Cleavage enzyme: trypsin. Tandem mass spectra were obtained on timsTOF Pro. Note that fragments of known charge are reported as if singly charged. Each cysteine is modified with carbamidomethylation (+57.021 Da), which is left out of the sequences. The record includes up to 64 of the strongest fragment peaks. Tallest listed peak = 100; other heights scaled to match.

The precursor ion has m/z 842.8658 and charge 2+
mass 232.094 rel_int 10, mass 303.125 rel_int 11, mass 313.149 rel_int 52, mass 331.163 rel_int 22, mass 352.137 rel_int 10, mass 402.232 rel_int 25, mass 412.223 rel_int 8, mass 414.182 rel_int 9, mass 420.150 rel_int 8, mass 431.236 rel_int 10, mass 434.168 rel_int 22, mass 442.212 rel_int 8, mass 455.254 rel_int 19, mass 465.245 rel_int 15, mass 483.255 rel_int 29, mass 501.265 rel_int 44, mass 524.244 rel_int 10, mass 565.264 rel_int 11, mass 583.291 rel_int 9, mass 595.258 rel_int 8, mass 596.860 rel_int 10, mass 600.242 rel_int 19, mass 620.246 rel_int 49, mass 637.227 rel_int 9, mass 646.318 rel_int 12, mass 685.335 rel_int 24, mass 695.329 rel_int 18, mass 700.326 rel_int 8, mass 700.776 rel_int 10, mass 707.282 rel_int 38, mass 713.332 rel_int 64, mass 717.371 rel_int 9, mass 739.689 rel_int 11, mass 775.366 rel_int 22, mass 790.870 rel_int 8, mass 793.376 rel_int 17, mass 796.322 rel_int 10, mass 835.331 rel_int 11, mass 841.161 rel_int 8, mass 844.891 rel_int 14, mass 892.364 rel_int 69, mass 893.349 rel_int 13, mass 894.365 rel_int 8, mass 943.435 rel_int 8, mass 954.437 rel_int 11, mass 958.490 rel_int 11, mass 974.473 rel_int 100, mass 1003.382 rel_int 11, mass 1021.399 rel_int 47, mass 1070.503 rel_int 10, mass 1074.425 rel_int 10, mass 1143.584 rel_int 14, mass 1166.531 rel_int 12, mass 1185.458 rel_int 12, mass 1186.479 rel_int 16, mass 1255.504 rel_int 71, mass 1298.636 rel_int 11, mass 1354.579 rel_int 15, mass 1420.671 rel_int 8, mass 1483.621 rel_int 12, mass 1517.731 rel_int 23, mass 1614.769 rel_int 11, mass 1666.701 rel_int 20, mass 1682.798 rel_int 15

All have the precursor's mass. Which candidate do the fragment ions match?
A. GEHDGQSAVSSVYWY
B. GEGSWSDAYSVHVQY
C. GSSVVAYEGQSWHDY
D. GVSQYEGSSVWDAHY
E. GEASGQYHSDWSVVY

C

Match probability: 99%
Peaks accounted for: {"1255.50": "y10", "892.36": "y7", "313.15": "b4-H2O", "620.25": "y4", "1021.40": "y8", "501.27": "b6", "707.28": "y5", "483.26": "b6-H2O", "434.17": "y3", "775.37": "b8-H2O", "331.16": "b4", "793.38": "b8", "1354.58": "y11", "646.32": "b7-H2O", "1003.38": "y8-H2O", "835.33": "y6", "232.09": "b3", "412.22": "b5-H2O"}